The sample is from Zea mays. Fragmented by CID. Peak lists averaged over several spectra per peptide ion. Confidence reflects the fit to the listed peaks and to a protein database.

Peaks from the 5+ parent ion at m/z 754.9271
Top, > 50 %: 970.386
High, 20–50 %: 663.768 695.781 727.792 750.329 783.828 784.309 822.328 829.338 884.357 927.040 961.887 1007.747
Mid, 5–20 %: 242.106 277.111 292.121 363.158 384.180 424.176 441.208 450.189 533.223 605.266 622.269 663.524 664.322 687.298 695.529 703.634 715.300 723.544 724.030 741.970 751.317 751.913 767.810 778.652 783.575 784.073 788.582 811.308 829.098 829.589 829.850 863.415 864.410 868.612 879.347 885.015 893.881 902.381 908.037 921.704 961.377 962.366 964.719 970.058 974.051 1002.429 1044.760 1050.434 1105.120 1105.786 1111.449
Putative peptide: GAATSAYQIEGAWNEDGKGESNWDHFC(+57.02)HNHPER (fairly confident)
Mods: carbamidomethylation on C27
Cleavages seen: 12 of 32
Order taken from the database: G1-Y7, D16-K18, G19-N22, D24-R33
Fragment ions: internal-AYQ at 363.158, y3-NH3 at 384.180, b6-H2O at 441.208, y10 3+ at 450.189, b7 at 622.269, b8 at 750.329, parent-H2O 5+ at 751.317, y11 2+ at 767.810, y19 3+ at 784.309, y20 3+ at 822.328, b9 at 863.415, y21 3+ at 884.357, y22 3+ at 908.037, y23 3+ at 927.040, y15 2+ at 961.377, y24 3+ at 970.058, y25 3+ at 1007.747, y26 3+ at 1050.434, y18 2+ at 1111.449